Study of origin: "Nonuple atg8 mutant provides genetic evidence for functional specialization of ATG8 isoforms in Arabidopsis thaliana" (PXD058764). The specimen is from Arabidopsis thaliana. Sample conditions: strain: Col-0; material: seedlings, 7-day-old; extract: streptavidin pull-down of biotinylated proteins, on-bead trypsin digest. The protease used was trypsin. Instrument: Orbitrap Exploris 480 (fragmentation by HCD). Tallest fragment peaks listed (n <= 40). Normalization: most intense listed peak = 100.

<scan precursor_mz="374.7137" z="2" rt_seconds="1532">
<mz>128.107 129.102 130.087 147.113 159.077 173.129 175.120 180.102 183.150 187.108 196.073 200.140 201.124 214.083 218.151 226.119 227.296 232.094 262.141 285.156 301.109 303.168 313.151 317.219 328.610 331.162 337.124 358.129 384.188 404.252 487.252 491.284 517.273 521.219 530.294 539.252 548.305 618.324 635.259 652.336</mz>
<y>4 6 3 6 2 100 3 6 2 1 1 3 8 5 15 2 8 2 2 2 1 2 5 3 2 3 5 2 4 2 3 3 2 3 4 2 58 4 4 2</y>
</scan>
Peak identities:
mz,ion
147.113,y1
218.151,y2
317.219,y3
404.252,y4
491.284,y5
548.305,y6
201.124,b2
129.102,y1-18
130.087,y1-17
200.140,y2-18
530.294,y6-18
173.129,a2
187.108,internal-SV
214.083,internal-GSS-18
232.094,internal-GSS
331.162,internal-GSSV
Rank 1: SIGSSVAK (99%)
Molecular formula: C31H57N9O12 | Error: +0.2 ppm | Share of listed intensity explained: 74% | Backbone bonds with an ion: 6 of 7 | Observed mass: 747.413 Da | Residues whose order the peaks leave open: S1-I2